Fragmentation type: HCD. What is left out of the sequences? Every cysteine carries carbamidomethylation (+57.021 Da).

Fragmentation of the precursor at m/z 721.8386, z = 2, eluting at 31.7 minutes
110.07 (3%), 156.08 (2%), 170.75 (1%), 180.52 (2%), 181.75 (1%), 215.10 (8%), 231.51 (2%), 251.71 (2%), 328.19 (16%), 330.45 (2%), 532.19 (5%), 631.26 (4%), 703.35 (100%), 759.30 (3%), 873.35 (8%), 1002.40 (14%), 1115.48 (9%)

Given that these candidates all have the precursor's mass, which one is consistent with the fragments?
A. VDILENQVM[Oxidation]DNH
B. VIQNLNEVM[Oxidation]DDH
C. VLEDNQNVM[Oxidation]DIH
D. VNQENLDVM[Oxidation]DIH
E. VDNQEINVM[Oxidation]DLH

(A)
For the b and y ions, the match counts are 9 for A, 1 for B, 1 for C, 1 for D and 2 for E.

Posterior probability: 0.99
Assigned peaks: {"110.07": "Imm-H", "156.08": "y1", "215.10": "b2", "328.19": "b3", "532.19": "y4", "631.26": "y5", "759.30": "y6", "873.35": "y7", "1002.40": "y8", "1115.48": "y9"}